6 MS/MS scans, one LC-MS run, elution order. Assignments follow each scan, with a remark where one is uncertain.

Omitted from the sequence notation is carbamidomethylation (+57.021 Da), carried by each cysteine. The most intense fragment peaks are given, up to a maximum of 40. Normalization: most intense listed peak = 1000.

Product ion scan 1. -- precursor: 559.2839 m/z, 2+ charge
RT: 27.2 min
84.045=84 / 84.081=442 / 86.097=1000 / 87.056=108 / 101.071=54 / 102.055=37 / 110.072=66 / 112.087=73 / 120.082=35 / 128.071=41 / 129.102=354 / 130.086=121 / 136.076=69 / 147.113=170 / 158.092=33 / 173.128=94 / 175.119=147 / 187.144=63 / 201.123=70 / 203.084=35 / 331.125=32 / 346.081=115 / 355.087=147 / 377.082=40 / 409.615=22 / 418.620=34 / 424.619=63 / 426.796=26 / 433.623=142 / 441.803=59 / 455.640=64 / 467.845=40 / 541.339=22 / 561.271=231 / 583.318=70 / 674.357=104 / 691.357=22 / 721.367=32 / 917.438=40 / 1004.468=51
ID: ISNELGAGNSR (fair, 75%)
Observed mass: 1116.553 Da
Assignments: imm(E-H2O) 84.05 | imm(L/I) 86.10 | imm(N) 87.06 | imm(E) 102.06 | imm(R-NH3) 112.09 | y1-NH3+ 158.09 | a2+ 173.13 | y1+ 175.12 | b2+ 201.12 | internal SNE 331.13 | y6+ 561.27 | y7+ 674.36 | y9+ 917.44 | y10+ 1004.47

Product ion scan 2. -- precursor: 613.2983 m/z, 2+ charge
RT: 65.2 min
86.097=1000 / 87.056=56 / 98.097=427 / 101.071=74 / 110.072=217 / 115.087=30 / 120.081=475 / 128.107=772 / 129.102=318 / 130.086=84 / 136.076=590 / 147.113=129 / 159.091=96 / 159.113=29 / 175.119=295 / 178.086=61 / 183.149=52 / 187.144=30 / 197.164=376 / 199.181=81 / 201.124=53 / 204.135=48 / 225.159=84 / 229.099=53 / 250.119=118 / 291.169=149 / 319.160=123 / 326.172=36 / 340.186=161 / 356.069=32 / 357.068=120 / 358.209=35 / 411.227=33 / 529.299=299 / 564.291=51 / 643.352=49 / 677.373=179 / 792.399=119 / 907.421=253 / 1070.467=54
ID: TNAFTCVLDGK (speculative, 30%)
Observed mass: 1224.582 Da
Assignments: imm(L/I) 86.10 | imm(N) 87.06 | imm(F) 120.08 | y1-H2O+ 129.10 | y1-NH3+ 130.09 | y1+ 147.11 | y2+ 204.14 | y3+ 319.16 | y7+ 792.40 | b8+ 907.42

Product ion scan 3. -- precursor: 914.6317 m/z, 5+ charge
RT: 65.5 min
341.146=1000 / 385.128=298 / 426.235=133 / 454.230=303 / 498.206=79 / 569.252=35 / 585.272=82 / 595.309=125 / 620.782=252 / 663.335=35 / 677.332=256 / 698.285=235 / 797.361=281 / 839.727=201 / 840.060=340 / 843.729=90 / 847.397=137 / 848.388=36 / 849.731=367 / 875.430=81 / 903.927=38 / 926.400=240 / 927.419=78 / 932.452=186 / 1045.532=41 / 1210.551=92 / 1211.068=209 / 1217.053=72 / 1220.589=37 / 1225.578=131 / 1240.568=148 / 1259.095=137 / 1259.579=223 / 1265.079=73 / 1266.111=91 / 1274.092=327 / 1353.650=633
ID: no peptide assigned
Observed mass: 4568.122 Da

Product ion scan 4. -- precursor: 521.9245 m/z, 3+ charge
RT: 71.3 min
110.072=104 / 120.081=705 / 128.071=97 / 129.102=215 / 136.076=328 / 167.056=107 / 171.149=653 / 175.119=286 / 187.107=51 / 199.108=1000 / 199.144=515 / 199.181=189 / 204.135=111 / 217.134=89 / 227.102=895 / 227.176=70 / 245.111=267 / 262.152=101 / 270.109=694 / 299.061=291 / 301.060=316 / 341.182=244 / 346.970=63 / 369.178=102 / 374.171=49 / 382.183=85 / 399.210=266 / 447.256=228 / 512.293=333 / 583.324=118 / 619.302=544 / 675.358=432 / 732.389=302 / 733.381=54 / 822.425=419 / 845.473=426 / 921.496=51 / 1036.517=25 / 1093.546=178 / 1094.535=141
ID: no reliable match
Observed mass: 1562.752 Da

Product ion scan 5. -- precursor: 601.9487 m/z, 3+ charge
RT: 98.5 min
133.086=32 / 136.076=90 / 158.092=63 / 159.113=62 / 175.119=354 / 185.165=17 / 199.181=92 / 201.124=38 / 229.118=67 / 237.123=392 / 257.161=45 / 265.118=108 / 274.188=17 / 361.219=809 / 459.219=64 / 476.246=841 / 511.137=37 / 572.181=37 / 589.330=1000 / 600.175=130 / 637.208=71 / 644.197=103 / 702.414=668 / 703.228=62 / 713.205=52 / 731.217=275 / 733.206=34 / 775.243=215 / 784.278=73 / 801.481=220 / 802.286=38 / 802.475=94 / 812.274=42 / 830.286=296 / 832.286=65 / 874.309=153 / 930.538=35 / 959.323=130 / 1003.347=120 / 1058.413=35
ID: unidentified
Observed mass: 1802.824 Da

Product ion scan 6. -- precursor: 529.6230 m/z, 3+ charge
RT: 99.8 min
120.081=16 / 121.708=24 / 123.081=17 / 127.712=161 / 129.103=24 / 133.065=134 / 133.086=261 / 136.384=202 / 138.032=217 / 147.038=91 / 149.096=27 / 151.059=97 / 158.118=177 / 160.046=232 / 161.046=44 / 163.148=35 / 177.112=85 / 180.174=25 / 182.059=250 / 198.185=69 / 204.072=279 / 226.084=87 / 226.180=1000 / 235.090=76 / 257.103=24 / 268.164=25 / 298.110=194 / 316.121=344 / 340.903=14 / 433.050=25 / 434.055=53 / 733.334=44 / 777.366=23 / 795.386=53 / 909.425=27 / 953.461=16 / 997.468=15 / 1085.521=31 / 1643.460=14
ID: not identified
Observed mass: 1585.847 Da

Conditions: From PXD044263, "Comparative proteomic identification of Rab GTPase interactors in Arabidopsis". Sample: Arabidopsis thaliana. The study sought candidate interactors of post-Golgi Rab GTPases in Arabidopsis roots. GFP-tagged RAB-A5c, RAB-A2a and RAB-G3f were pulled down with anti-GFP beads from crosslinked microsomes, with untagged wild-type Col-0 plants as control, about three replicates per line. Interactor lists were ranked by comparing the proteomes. Sample details: strain: Col-0; material: roots; treatment: naphthyl acetic acid; dose: 5 µM; time: 3 days after treatment (17 days growth); medium: 0.3x Murashige and Skoog, 1% sucrose, liquid; extract: anti-GFP co-immunoprecipitation of crosslinked microsomes. The sample was digested using trypsin. Acquisition was done on Q Exactive.